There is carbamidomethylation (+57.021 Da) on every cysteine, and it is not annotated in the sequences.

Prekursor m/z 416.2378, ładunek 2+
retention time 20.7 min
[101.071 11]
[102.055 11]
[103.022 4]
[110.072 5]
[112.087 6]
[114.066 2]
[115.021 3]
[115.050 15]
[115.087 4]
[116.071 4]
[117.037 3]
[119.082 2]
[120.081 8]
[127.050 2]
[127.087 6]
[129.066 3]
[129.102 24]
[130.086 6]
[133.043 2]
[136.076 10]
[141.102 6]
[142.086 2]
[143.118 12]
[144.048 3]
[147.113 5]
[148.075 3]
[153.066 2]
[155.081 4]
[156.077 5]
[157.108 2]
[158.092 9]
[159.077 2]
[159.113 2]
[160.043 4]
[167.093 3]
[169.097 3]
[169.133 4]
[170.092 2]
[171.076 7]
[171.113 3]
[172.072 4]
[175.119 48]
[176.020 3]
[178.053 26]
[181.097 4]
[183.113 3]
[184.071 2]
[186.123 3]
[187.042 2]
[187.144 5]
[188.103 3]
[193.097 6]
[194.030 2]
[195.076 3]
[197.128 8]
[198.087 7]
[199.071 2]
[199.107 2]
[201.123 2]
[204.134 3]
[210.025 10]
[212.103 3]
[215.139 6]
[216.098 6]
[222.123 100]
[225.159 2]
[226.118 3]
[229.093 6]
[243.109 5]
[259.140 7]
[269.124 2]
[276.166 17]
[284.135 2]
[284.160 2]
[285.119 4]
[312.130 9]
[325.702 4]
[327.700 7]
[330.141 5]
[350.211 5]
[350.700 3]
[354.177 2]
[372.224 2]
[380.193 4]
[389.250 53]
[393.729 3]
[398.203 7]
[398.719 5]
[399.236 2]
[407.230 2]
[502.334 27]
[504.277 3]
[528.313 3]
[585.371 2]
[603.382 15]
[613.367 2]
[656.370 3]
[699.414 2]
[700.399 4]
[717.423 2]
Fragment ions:
y1 175.119
y2 276.166
y3 389.250
y4 502.334
y5 603.382
y6 717.423
b2 115.050
b3 229.093
b4 330.141
y1-H2O 157.108
y1-NH3 158.092
y2-NH3 259.140
y3-NH3 372.224
y5-H2O 585.371
y6-H2O 699.414
y6-NH3 700.399
y6-H2O 2+ 350.211
y6-NH3 2+ 350.700
b4-H2O 312.130
parent-H2O 2+ 407.230
imm R-NH3 112.087
Plausible peptides: {"GGNTIITR": "99%"}
Theoretical neutral mass: 830.4610 Da
Cleavages seen: 6 of 7
Source protein: VWFA domain-containing protein (BOX15_Mlig022224g1, A0A267GJ37)
Protein positions: 1275-1282
Measured neutral mass: 830.461 Da

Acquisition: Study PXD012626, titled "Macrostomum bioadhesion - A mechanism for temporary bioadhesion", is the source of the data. The sample was obtained from Macrostomum lignano. Conditions of this sample: strain: DV1; material: adhesive footprints. The peptides come from proteins digested with trypsin. Data were collected with HCD fragmentation on Q Exactive.